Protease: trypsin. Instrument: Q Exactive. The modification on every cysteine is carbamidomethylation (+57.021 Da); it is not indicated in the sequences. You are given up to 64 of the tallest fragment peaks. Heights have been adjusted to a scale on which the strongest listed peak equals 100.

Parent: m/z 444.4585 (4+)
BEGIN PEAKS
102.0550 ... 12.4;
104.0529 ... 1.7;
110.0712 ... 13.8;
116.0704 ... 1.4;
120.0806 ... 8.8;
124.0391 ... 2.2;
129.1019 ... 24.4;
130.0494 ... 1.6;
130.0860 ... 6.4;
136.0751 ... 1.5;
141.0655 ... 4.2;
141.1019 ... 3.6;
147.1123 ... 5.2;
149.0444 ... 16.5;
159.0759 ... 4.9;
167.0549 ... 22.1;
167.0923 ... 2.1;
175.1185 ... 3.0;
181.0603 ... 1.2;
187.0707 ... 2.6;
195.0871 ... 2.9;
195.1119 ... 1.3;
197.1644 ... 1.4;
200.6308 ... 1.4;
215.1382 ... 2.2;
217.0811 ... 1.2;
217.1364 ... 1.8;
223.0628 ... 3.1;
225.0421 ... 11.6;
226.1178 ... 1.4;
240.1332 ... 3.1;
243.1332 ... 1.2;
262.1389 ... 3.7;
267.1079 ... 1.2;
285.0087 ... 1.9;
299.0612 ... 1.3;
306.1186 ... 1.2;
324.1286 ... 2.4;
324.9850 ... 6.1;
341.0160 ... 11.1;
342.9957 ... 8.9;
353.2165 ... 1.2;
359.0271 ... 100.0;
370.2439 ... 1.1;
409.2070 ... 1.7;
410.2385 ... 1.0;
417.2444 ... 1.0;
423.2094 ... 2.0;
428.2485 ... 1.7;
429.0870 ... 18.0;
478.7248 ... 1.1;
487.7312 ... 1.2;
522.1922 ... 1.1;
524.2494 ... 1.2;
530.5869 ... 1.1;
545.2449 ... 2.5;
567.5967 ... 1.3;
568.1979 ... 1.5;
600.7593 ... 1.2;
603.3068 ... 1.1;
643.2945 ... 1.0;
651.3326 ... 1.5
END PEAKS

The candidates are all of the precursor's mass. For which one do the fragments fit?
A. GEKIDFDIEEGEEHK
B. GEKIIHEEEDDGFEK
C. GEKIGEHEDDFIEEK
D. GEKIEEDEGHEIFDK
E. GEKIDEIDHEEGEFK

GEKIEEDEGHEIFDK, candidate D.

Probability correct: 0.99
Matched peaks: 147.1123 (y1 +K), 262.1389 (y2 +D), 409.2070 (y3 +F), 651.3326 (y5 +EI), 423.2094 (y7 2+ +GH), 487.7312 (y8 2+ +E), 545.2449 (y9 2+ +D), 187.0707 (b2 +GE), 428.2485 (b4 +KI), 129.1019 (y1-H2O), 130.0860 (y1-NH3), 478.7248 (y8-H2O 2+), 600.7593 (y10-H2O 2+), 410.2385 (b4-H2O), 159.0759 (a2), 102.0550 (E immonium), 110.0712 (H immonium), 120.0806 (F immonium)